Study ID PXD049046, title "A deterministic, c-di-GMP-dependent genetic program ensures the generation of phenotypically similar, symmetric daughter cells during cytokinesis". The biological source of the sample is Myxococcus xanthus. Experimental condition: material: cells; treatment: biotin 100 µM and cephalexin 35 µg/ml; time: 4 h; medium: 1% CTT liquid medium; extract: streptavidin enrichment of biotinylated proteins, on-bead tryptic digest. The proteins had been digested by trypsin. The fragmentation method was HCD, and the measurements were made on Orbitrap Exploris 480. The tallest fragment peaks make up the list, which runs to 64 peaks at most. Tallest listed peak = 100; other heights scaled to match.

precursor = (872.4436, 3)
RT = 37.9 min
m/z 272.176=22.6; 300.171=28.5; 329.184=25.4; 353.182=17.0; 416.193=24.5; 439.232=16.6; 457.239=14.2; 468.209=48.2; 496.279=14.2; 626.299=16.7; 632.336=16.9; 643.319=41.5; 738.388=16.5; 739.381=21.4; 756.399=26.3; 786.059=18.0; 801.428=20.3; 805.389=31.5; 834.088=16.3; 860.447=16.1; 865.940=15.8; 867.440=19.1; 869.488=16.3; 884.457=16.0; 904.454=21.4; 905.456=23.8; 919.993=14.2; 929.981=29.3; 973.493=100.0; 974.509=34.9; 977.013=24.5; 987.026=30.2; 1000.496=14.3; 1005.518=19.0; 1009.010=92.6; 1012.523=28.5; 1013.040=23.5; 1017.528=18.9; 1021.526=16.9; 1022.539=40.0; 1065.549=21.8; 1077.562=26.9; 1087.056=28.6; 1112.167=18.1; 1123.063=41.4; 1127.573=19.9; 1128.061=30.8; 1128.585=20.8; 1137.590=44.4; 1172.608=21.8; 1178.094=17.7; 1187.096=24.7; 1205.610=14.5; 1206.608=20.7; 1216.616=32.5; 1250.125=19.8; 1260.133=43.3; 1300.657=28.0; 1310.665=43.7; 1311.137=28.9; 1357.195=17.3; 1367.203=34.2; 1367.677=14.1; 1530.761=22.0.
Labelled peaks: y5 (632.336), y7 +LD (860.447), y14²⁺ (801.428), y15²⁺ +E (865.940), y16²⁺ +Q (929.981), y17²⁺ +S (973.493), y18²⁺ +A (1009.010), y19²⁺ +L (1065.549), y20²⁺ +D (1123.063), y21²⁺ +Q (1187.096), y18-NH3²⁺ (1000.496), y21-H2O²⁺ (1178.094), b3-H2O (353.182), b4-H2O (468.209)
Potential peptides: {"EIQDLASQETGELEVLLDEAERK": "90%"}
Mods: none
Molecular formula: C110H183N29O44
Intensity explained: 28%
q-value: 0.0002
Observed mass: 2614.309 Da
Stretches of unproven order: E1-I2, T10-L16, L17-D18, E19-K23